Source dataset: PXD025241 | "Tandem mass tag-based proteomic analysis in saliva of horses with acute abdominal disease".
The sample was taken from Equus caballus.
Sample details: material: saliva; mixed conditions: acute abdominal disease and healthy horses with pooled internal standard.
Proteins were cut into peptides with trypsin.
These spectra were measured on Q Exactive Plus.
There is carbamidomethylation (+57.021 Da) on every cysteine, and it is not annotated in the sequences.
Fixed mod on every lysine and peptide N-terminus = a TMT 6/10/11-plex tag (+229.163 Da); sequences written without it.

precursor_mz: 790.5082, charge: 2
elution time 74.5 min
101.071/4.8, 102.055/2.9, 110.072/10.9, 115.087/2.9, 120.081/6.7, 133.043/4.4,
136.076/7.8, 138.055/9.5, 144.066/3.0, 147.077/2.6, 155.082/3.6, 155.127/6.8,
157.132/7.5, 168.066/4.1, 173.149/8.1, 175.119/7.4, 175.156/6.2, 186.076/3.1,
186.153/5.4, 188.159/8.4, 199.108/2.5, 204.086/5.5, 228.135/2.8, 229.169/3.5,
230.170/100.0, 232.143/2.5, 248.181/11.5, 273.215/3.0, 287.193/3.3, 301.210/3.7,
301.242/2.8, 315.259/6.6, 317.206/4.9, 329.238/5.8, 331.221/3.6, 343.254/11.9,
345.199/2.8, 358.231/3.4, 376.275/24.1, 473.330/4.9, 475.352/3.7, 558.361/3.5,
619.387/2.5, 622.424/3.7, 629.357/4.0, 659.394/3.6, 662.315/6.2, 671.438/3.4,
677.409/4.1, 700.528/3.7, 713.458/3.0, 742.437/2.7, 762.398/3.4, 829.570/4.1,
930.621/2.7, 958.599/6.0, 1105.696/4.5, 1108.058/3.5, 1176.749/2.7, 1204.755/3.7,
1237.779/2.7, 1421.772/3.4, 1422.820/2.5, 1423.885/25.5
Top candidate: IKEEFVK
Assignment confidence: 45%
Could also be: LKEEFVK, 45%
Mass alone cannot separate the I and L versions.
Observed mass: 1579.002 Da
Matched peaks for the leading candidate:
102.055 → imm(E)
120.081 → imm(F)
475.352 → y2
619.387 → y6^2
622.424 → y3
700.528 → b2
829.570 → b3
1105.696 → b5
1204.755 → b6
1237.779 → y6